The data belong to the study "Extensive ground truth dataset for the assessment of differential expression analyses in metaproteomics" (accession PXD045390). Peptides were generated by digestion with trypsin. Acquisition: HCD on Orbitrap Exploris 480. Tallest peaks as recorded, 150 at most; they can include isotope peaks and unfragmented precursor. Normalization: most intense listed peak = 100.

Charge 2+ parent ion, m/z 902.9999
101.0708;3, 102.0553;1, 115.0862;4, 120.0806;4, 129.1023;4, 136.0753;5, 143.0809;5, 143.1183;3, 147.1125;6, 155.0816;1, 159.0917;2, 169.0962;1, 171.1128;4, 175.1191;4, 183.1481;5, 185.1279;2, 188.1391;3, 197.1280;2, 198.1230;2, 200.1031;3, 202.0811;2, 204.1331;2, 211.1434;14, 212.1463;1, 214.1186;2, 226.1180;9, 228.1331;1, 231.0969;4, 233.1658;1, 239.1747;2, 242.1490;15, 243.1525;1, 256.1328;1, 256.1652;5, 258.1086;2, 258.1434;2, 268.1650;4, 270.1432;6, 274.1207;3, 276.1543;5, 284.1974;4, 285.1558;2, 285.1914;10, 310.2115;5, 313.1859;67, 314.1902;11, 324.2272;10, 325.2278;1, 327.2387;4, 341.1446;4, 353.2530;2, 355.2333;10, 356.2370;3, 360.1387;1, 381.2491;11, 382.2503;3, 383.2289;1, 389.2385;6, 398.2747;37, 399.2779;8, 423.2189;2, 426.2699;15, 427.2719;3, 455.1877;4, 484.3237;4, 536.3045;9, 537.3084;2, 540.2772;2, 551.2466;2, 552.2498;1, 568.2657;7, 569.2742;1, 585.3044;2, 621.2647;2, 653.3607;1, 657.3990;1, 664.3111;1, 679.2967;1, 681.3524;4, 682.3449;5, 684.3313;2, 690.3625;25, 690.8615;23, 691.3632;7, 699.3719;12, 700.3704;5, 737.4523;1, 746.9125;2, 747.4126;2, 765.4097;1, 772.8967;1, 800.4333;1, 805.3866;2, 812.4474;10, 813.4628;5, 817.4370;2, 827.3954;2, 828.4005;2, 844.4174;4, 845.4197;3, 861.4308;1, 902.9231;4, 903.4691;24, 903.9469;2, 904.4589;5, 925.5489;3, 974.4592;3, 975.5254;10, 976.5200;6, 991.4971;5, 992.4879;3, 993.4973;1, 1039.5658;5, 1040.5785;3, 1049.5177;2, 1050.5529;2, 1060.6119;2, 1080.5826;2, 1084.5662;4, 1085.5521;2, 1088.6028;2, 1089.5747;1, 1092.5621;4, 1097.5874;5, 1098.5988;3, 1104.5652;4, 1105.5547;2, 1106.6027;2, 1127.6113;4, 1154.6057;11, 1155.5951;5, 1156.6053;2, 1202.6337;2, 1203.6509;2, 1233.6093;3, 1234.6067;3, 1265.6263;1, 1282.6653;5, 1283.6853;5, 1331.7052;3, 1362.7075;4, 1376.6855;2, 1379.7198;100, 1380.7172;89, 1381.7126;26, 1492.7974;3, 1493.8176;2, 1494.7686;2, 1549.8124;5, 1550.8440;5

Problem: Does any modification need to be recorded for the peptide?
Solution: No, none.

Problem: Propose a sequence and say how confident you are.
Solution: AALGLPQDNILYFLEK
Match probability: 99%
Other possibilities: nothing close

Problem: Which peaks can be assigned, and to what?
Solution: 101.0708 [Imm-Q], 102.0553 [Imm-E], 115.0862 [a(2)], 120.0806 [Imm-F], 129.1023 [y(1)-H2O], 136.0753 [Imm-Y], 143.0809 [b(2)], 143.1183 [internal LG-CO], 147.1125 [y(1)], 171.1128 [internal LG], 183.1481 [internal LP-CO], 185.1279 [internal AL], 198.1230 [internal PQ-CO], 211.1434 [internal LP], 212.1463 [internal LP 13C], 226.1180 [internal PQ], 228.1331 [internal NI], 242.1490 [internal ALG], 243.1525 [internal ALG 13C], 256.1652 [b(3)], 258.1434 [y(2)-H2O], 268.1650 [internal GLP], 276.1543 [y(2)], 284.1974 [internal LGL], 285.1914 [a(4)], 313.1859 [b(4)], 314.1902 [b(4) 13C], 341.1446 [internal PQD], 355.2333 [internal ALGL], 356.2370 [internal ALGL 13C], 381.2491 [internal LGLP], 382.2503 [internal LGLP 13C], 389.2385 [y(3)], 398.2747 [a(5)], 399.2779 [a(5) 13C], 426.2699 [b(5)], 427.2719 [b(5) 13C], 455.1877 [internal PQDN], 536.3045 [y(4)], 537.3084 [internal ILYF], 681.3524 [y(5)-H2O], 682.3449 [y(5)-NH3], 690.3625 [y(11) 2+], 690.8615 [y(11) 2+ 13C], 691.3632 [y(11) 2+ 13C2], 699.3719 [y(5)], 700.3704 [y(5) 13C], 812.4474 [y(6)], 975.5254 [b(10)-H2O], 976.5200 [b(10)-H2O 13C], 1088.6028 [b(11)-H2O], 1154.6057 [y(9)], 1265.6263 [y(10)-NH3], 1282.6653 [y(10)], 1379.7198 [y(11)], 1380.7172 [y(11) 13C], 1381.7126 [y(11) 13C2], 1492.7974 [y(12)], 1549.8124 [y(13)]

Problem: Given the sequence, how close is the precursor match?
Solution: The error is +4.5 ppm, given a calculated m/z of 902.9958.